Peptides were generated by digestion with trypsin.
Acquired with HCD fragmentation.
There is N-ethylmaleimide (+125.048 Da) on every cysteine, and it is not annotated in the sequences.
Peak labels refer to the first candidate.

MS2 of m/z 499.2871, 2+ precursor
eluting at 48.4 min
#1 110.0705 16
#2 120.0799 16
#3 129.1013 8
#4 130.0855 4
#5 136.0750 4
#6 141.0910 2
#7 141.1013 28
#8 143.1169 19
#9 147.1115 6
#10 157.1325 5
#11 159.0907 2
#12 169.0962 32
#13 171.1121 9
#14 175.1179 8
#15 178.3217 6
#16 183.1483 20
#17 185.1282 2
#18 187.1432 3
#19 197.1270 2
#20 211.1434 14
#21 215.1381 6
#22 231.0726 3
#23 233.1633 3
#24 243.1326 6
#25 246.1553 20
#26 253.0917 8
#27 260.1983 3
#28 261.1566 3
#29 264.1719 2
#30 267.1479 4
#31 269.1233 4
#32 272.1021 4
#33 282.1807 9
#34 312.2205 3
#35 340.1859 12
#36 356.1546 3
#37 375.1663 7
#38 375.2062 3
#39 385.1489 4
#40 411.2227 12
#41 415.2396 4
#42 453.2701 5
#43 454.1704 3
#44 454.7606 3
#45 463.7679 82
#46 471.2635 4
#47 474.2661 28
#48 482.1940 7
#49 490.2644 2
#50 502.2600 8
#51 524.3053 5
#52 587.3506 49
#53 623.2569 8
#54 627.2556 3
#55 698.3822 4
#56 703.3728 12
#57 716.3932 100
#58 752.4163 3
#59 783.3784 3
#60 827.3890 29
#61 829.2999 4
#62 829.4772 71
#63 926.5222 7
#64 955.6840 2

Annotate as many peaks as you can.
mz,ion
175.1179,y1
246.1553,y2
474.2661,y4
587.3506,y5
716.3932,y6
829.4772,y7
415.2396,y7 2+
926.5222,y8
463.7679,y8 2+
169.0962,b2
282.1807,b3
411.2227,b4
524.3053,b5
752.4163,b7
698.3822,y6-H2O
454.7606,y8-H2O 2+
264.1719,b3-H2O
141.1013,a2
183.1483,internal PI-CO
211.1434,internal PI
215.1381,internal IE-CO
243.1326,internal IE
340.1859,internal PIE
453.2701,internal PIEL

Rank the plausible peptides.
{"APIELVEAR": "99%"}

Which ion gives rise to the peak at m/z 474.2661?
Assignment for m/z 474.2661: y4, i.e. the last 4 residues (VEAR), charge 1+.